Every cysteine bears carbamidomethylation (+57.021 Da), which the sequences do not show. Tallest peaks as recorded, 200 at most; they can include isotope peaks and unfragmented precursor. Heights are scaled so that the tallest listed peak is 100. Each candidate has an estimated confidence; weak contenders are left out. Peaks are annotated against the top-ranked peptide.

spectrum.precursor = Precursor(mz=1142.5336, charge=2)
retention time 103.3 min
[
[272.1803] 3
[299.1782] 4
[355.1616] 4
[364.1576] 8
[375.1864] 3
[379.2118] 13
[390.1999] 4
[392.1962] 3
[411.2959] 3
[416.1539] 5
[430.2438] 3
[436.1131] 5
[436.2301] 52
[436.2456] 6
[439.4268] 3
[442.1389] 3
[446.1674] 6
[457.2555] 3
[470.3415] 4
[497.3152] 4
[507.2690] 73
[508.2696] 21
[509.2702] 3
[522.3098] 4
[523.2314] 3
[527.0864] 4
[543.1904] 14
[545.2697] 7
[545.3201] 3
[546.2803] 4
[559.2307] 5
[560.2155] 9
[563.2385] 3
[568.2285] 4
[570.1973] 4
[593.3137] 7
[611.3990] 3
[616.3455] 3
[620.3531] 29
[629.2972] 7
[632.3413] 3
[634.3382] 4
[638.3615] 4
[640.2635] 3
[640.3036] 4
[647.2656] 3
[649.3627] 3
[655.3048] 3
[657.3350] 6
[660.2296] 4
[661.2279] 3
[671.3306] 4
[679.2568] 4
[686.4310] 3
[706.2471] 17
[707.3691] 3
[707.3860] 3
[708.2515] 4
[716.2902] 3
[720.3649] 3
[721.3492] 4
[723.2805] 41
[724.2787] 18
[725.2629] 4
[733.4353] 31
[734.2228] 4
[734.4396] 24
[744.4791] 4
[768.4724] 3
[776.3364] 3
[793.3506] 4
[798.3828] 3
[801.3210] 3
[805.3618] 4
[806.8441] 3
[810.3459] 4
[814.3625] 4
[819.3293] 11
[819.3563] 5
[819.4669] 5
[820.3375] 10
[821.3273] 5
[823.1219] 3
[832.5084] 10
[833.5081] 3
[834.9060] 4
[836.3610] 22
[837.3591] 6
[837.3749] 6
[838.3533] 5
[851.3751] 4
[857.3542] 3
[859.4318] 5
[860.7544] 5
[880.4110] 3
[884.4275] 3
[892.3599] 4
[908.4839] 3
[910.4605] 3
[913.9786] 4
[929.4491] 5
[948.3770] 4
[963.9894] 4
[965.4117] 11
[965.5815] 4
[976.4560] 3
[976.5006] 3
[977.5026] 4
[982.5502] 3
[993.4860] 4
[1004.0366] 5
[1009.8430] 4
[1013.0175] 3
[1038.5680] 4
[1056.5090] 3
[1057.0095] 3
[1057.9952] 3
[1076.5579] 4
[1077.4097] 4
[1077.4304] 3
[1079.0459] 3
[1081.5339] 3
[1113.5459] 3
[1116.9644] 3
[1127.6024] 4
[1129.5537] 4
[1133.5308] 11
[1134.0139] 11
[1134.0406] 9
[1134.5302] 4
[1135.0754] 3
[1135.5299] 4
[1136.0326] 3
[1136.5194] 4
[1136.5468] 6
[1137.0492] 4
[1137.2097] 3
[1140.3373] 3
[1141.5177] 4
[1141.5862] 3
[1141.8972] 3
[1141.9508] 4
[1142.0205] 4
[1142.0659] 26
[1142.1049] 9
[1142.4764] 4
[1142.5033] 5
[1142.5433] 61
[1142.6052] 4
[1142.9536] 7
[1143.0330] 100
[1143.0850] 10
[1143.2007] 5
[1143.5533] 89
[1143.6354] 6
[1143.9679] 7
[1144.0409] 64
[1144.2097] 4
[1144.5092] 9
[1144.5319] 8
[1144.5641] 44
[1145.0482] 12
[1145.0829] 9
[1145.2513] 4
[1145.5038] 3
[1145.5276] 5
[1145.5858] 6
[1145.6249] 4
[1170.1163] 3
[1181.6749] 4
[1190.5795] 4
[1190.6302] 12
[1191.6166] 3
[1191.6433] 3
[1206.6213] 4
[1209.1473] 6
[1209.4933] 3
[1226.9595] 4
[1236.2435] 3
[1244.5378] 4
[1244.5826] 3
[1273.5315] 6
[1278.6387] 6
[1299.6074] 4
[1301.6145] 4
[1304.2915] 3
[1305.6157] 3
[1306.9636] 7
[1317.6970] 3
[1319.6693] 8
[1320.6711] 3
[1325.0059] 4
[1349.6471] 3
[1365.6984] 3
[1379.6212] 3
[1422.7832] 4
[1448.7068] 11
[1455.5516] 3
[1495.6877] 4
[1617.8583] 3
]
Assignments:
507.2690  y5
436.2301  y4
723.2805  b6
733.4353  y7
620.3531  y6
734.4396  y7 isotope
836.3610  b7
508.2696  y5 isotope
724.2787  b6 isotope
706.2471  b6-17
543.1904  b5-17
379.2118  y3
1190.6302  y11
1448.7068  y13
819.3293  b7-17
965.4117  b8
1133.5308  prec-18^2
1134.0139  prec-17^2
820.3375  b7-17 isotope
832.5084  y8
560.2155  b5
1134.0406  prec-18^2 isotope
1319.6693  y12
446.1674  b4
837.3591  b7 isotope
1076.5579  y10
1077.4097  b9-17
948.3770  b8-17
1057.0095  y18^2 isotope
1191.6433  y11 isotope
509.2702  y5 2nd isotope
833.5081  y8 isotope
976.5006  y17^2
1056.5090  y18^2
1320.6711  y12 isotope
Match: DGCLNYIEENDEVLIAGFGR
Match confidence: almost certain
Mods: only the fixed ones; Elemental formula: C98H150N26O35S; Share of listed intensity explained: 33%; Bonds covered: 15 of 19; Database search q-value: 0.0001; Precursor neutral mass: 2283.053 Da; Stretches of unproven order: D1-G2, D11-E12, F18-R20

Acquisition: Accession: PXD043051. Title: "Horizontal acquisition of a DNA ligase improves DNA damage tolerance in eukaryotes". Organism: Adineta vaga. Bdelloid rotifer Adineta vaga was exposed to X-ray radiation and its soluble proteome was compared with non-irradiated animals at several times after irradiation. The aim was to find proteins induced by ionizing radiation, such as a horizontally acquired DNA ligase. Sample details: material: whole animal soluble protein extract. Peptides were generated by digestion with trypsin. Note that the instrument was timsTOF Pro.